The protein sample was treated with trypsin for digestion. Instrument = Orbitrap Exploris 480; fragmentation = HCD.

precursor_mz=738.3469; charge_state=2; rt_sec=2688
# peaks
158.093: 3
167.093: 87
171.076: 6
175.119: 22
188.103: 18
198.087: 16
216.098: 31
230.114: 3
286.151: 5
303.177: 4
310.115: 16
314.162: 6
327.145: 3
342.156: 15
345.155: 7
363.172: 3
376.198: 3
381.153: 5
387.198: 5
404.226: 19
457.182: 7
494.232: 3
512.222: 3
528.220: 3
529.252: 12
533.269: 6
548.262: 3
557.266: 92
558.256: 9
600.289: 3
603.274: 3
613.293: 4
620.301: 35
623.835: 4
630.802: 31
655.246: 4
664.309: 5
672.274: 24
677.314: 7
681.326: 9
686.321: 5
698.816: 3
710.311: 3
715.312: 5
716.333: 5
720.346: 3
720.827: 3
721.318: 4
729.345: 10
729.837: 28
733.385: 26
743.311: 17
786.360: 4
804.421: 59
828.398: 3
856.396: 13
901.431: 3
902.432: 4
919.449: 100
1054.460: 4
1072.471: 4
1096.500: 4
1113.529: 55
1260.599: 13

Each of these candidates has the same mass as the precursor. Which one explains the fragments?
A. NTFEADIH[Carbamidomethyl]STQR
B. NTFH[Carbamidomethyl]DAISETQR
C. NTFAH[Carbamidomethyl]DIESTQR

B, NTFH[Carbamidomethyl]DAISETQR.

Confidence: 0.90
Interpreted peaks:
ion	m/z
y1-NH3	158.093
y1	175.119
a2	188.103
b2-H2O	198.087
b2	216.098
int(TQ)	230.114
y2-NH3	286.151
y2	303.177
int(H[Carbamidomethyl]D)	310.115
int(FH[Carbamidomethyl]-CO)	314.162
int(FH[Carbamidomethyl])	342.156
b3-H2O	345.155
int(H[Carbamidomethyl]DA)	381.153
y3-NH3	387.198
y3	404.226
int(FH[Carbamidomethyl]D)	457.182
int(FH[Carbamidomethyl]DA)	528.220
y4	533.269
y9-H2O^2	548.262
y9^2	557.266
y5-NH3	603.274
y5	620.301
y10^2	630.802
b5-NH3	655.246
b5	672.274
y11^2	681.326
a6	715.312
precursor-H2O^2	729.345
precursor-NH3^2	729.837
y6	733.385
b6	743.311
y7	804.421
a7	828.398
b7	856.396
y8-H2O	901.431
y8-H2O iso1	902.432
y8	919.449
b9-H2O	1054.460
b9	1072.471
y9-NH3	1096.500
y9	1113.529
y10	1260.599